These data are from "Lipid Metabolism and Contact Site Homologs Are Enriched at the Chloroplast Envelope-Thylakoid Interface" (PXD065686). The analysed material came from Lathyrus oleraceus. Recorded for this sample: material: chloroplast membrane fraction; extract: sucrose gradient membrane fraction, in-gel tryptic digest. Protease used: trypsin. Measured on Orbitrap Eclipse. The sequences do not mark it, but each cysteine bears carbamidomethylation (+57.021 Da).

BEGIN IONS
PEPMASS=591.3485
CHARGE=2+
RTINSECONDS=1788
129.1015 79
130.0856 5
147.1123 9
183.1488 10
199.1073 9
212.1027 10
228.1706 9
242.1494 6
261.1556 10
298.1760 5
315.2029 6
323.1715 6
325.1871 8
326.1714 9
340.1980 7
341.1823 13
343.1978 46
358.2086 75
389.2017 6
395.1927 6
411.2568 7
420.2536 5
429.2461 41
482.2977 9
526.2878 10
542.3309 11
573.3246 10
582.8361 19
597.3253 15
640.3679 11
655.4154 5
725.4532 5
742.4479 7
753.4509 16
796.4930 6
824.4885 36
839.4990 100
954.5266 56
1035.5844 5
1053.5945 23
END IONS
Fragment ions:
839.50 → y8
129.10 → y1-H2O
358.21 → y3
954.53 → y9
343.20 → b3
429.25 → y4
824.49 → b8
1053.59 → y10
582.84 → p-NH3²⁺
753.45 → b7
341.18 → y3-NH3
542.33 → y5
640.37 → b6
261.16 → y2
212.10 → PN internal
482.30 → PSLIA internal
147.11 → y1
228.17 → b2
326.17 → b3-NH3
325.19 → b3-H2O
340.20 → y3-H2O
742.45 → y7
315.20 → a3
796.49 → a8
298.18 → PSL internal
725.45 → a7
130.09 → y1-NH3
420.25 → y8²⁺
1035.58 → b10
655.42 → y6
Leading candidate: KVDPSLIAPNK
Conf.: 99%
Competing matches: none close
Modifications: none; Formula: C53H92N14O16; Calculated mass: 1180.6816 Da; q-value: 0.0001; Stretches of unproven order: none